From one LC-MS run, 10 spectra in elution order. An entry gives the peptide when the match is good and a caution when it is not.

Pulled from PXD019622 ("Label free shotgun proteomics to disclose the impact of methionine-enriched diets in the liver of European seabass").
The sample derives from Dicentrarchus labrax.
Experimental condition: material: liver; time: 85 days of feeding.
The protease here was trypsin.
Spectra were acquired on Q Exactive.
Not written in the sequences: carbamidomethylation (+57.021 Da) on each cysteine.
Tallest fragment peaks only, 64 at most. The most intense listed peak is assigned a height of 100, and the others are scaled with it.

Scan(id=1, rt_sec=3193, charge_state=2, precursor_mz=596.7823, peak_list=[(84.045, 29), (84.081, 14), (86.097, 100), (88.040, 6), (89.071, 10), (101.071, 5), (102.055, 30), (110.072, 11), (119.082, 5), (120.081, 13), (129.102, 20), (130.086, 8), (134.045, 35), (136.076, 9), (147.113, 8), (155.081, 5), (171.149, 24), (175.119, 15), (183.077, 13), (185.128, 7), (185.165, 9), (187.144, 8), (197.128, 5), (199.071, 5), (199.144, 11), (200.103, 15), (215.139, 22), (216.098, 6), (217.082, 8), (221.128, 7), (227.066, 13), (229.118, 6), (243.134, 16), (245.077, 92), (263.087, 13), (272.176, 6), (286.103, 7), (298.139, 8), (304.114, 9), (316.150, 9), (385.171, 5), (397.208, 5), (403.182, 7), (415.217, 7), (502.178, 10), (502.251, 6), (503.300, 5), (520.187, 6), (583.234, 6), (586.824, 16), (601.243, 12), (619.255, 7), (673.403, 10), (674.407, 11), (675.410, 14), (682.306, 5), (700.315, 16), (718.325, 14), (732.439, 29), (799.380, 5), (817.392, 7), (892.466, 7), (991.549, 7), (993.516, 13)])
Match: not identified

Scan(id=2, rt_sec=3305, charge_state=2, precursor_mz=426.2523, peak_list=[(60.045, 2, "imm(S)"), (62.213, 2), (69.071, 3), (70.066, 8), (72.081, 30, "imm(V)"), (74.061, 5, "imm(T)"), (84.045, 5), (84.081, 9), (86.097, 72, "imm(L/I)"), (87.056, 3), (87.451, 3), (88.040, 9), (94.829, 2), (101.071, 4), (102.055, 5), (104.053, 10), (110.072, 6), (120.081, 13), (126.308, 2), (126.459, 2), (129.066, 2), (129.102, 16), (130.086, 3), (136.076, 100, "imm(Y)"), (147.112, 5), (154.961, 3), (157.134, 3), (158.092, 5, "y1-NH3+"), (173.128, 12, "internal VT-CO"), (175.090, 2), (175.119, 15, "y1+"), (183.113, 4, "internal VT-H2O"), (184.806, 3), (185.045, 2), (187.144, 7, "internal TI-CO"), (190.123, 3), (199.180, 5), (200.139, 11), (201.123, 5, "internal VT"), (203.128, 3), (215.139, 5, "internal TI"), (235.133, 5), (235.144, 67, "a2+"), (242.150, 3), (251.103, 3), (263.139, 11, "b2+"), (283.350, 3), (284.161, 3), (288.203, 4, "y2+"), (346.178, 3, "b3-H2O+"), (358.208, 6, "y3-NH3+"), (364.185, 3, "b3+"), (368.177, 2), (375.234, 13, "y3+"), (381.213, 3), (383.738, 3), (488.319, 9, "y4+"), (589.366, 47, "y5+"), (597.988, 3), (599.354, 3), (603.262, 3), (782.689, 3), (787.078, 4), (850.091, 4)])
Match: YVTISIR
Probability: 80%

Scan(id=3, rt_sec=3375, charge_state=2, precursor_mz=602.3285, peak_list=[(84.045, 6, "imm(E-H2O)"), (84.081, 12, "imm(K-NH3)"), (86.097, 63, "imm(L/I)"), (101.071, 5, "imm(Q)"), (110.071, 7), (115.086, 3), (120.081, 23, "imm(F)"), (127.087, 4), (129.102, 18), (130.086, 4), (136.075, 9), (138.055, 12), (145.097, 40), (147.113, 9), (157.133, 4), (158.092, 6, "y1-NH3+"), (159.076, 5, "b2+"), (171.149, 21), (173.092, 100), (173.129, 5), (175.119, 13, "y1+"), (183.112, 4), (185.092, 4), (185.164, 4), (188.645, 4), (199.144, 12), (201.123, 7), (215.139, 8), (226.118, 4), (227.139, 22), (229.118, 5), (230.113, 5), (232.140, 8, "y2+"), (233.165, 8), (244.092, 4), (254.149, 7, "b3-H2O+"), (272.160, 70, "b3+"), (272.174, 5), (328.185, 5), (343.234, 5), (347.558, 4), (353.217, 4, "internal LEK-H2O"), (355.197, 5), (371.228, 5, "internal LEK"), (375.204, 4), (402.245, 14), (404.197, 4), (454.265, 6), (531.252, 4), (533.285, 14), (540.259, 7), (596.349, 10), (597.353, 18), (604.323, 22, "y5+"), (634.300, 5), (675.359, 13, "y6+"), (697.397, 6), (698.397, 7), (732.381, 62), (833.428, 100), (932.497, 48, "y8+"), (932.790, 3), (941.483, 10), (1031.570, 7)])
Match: SALEKAFQPGR
Probability: 50%

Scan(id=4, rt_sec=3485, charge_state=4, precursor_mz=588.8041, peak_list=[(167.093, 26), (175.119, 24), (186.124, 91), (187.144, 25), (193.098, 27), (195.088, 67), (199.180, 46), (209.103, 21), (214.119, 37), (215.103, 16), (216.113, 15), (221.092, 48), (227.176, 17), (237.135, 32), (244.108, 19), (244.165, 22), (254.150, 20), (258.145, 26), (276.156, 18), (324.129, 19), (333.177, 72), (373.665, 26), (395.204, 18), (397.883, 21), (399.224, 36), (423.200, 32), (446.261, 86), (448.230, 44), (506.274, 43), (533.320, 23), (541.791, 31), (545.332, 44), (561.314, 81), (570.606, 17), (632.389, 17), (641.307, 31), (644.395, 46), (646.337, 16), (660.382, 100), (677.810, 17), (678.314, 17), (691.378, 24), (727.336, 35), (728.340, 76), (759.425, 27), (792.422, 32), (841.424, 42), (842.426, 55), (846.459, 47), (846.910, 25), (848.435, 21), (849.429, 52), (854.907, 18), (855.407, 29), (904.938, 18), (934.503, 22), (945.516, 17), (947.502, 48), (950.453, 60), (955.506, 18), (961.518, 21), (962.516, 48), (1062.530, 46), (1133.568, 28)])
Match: unknown

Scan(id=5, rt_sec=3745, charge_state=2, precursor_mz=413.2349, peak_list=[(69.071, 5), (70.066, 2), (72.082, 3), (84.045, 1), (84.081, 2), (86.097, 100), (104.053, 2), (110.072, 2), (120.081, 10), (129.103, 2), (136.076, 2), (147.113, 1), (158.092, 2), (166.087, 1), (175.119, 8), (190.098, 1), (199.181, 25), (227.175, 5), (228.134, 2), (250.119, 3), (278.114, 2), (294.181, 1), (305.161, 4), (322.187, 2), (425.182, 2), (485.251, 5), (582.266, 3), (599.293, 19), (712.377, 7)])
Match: unassigned

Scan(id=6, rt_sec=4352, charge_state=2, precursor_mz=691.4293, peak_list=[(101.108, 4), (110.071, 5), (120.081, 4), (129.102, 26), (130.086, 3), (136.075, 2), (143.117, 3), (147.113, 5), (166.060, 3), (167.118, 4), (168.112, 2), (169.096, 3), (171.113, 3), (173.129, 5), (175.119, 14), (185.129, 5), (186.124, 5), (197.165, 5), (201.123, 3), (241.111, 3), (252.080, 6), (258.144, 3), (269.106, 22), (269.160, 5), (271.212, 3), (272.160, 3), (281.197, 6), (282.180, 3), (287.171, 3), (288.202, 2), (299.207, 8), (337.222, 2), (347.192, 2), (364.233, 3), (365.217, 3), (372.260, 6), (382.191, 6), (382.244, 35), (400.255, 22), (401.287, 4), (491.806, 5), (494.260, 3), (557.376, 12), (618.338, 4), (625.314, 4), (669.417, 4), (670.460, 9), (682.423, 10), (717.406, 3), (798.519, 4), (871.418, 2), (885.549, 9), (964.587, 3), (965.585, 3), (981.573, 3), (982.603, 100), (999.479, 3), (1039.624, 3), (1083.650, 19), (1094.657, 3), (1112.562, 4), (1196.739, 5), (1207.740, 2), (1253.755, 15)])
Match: unidentified

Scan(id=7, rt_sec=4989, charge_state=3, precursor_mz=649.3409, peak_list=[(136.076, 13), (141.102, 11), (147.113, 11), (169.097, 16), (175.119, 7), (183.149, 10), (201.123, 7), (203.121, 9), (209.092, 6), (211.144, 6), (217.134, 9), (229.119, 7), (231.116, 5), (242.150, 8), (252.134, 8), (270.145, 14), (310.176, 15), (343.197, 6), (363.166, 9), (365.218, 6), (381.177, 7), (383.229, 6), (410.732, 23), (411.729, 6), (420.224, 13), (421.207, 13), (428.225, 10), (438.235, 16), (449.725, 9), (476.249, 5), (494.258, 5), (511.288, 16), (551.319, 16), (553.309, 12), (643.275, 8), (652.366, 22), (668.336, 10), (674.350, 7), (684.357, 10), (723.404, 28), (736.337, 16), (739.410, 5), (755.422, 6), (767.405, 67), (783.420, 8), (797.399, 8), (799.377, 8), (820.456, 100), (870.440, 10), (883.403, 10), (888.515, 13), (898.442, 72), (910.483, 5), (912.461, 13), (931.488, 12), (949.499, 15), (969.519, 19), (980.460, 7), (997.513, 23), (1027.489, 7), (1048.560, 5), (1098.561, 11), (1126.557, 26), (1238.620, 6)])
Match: unassigned

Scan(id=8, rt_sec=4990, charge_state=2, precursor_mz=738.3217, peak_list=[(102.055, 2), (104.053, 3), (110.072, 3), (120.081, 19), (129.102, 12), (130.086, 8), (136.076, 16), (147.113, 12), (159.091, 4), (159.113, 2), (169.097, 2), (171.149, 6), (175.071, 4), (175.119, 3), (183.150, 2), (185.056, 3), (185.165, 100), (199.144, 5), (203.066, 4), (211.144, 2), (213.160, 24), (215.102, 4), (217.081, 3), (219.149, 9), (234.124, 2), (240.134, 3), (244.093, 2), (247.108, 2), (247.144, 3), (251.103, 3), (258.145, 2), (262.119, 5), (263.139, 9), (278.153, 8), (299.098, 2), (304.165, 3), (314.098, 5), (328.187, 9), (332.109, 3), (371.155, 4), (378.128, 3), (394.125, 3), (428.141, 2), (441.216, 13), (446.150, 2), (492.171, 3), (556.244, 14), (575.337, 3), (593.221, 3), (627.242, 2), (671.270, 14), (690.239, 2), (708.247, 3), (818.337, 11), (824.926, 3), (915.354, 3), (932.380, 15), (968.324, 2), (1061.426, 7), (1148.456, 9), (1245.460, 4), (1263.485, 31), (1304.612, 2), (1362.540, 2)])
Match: not identified

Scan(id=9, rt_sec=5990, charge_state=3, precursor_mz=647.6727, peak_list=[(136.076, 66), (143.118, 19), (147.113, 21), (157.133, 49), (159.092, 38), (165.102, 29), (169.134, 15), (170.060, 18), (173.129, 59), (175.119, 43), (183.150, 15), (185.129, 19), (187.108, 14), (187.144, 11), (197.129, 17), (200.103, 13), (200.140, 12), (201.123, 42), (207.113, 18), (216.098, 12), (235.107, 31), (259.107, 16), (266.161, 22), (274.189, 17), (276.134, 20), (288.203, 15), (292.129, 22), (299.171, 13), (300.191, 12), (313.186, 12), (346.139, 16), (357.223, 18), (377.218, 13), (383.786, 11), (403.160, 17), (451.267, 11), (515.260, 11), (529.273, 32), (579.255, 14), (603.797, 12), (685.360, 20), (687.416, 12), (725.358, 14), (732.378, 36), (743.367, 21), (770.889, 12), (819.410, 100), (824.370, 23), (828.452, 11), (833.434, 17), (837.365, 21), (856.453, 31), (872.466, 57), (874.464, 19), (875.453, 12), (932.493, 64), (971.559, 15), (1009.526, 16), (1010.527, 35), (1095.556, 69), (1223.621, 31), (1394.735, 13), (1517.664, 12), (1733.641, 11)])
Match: not identified

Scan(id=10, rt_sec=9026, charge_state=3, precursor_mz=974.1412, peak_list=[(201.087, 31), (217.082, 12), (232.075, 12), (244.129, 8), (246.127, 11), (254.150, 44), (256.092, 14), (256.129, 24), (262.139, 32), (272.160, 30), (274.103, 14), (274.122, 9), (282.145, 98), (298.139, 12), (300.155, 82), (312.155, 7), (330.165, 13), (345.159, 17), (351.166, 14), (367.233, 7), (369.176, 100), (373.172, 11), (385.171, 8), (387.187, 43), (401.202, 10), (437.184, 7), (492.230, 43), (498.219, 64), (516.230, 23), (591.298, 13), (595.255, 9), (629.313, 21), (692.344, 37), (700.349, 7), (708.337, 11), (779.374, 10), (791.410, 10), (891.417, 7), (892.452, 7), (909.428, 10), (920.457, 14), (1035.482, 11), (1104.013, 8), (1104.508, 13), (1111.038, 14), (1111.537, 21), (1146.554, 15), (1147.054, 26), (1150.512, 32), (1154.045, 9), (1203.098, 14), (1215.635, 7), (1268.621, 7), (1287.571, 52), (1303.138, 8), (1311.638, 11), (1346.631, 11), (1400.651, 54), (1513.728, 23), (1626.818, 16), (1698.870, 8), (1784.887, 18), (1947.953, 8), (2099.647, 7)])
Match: no confident match